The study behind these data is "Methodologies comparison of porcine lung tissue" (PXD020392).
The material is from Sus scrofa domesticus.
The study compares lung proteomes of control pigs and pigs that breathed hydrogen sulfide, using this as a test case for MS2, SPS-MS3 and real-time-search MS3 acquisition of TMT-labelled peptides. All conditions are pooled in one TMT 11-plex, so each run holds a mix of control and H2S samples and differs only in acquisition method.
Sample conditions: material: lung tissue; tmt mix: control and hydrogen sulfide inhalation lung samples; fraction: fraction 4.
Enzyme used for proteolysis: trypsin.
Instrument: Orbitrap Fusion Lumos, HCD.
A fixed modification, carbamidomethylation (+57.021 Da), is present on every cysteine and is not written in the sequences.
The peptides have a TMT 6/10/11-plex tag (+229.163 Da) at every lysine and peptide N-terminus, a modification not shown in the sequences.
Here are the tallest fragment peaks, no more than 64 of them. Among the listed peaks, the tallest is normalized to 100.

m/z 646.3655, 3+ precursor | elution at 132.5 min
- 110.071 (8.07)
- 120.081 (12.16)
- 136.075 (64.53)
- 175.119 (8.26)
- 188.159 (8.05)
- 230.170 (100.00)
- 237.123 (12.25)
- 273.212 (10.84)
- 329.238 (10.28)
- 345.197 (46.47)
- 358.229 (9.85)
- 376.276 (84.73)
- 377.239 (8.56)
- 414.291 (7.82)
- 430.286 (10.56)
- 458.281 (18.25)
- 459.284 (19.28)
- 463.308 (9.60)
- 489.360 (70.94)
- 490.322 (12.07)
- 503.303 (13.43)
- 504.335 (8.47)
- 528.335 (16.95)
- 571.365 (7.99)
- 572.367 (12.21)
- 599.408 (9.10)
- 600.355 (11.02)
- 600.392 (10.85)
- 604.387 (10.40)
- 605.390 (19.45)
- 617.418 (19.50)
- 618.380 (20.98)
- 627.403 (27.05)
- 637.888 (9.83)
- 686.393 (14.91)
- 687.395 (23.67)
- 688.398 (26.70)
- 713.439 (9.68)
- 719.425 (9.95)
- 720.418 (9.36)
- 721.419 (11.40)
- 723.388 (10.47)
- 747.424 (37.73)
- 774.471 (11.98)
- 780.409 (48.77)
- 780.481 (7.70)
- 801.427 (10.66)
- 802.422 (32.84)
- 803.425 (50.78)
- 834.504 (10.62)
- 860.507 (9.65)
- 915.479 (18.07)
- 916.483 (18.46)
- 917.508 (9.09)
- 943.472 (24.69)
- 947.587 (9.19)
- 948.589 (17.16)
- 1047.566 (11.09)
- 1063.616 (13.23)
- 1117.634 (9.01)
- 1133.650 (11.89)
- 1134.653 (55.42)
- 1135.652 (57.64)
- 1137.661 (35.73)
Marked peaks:
- imm Y, 136.075
- tag ion, 230.170
- b1, 329.238
- y1, 376.276
- y2, 489.360
- b3, 503.303
- y3-H2O, 599.408
- y3-NH3, 600.392
- y3, 617.418
- b5, 723.388
- b6, 780.409
- y4, 780.481
- a7, 915.479
- a7 isotope, 916.483
- b7, 943.472
Top candidate: VSSYGGYLTYQIK
Match confidence: firm, 99%
Could also be: none
Formula: C85[13C]8H143N17[15N]2O25 | Explained intensity: 38% | Cleavages seen: 9 of 12 | Neutral mass: 1936.075 Da | Residues the ladder does not order: Y4-G5, L8-T9